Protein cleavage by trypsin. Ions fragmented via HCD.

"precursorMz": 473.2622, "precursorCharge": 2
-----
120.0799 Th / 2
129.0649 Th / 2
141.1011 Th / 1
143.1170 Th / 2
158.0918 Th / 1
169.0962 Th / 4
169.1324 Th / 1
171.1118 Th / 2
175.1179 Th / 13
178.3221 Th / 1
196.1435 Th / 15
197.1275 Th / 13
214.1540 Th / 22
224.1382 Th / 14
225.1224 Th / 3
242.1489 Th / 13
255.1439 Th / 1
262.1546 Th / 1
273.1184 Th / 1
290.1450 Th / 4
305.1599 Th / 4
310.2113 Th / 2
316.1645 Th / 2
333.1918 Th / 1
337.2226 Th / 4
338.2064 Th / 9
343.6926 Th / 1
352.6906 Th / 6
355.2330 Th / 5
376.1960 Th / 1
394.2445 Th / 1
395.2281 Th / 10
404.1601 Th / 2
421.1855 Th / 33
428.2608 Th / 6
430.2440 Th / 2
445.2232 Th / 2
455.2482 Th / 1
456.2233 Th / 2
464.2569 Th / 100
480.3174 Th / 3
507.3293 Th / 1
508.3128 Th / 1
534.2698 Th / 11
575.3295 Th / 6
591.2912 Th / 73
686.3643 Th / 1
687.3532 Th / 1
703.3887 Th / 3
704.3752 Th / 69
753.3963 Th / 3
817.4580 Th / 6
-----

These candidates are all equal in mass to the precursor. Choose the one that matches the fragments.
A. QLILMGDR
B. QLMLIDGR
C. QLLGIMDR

It's C: QLLGIMDR. The matched b and y ions number 8 for A, 5 for B and 10 for C.

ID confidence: 0.99
Identified fragments: 464.2569 [parent-H2O^2]; 591.2912 [y5]; 704.3752 [y6]; 421.1855 [y3]; 214.1540 [a2]; 224.1382 [b2-H2O]; 242.1489 [b2]; 175.1179 [y1]; 534.2698 [y4]; 395.2281 [b4-NH3]; 338.2064 [b3-NH3]; 352.6906 [y6^2]; 817.4580 [y7]; 355.2330 [b3]; 290.1450 [y2]; 337.2226 [b3-H2O]; 225.1224 [b2-NH3]; 753.3963 [b7-H2O]; 143.1170 [internal-LG-CO]; 404.1601 [y3-NH3]; 171.1118 [internal-LG]; 273.1184 [y2-NH3]; 158.0918 [y1-NH3]; 686.3643 [y6-H2O]; 507.3293 [b5-H2O]; 394.2445 [b4-H2O]; 508.3128 [b5-NH3]; 687.3532 [y6-NH3]